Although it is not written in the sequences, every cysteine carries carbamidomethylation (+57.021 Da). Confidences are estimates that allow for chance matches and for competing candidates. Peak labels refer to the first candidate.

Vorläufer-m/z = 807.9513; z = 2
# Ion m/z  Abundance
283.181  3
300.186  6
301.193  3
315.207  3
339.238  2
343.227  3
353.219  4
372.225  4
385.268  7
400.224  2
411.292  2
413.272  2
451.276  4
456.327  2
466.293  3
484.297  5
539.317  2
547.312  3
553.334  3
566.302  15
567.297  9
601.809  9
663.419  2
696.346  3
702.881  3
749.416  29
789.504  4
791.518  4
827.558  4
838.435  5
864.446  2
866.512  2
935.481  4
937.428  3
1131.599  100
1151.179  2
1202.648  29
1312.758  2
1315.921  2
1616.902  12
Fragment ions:
749.42  y7
864.45  y8
935.48  y9
1131.60  y11
566.30  y11^2
1202.65  y12
300.19  b3
413.27  b4
866.51  b9
Leading candidate: VLSIAPVADPSTGLFK
Estimated confidence: 90%
Runners-up: none
Modifications: none | Calculated mass: 1613.9029 Da | Precursor error: -9.2 ppm | From protein: Phosphatidylserine decarboxylase proenzyme 2 (PSD2, A0A9W4XWJ3) | Protein's organism: Periconia digitata | Neutral mass: 1613.888 Da

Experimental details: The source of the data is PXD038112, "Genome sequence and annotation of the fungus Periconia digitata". The sample was prepared from Periconia digitata. Proteomic data were generated to support genome annotation of the fungus Periconia digitata, grown in several liquid media. Mycelium proteins were extracted sequentially with different buffers and analysed by LC-MS/MS. Experimental condition: strain: Y3 (CNCM I-4278); material: mycelium. The proteins had been digested by trypsin. Source instrument: timsTOF Pro.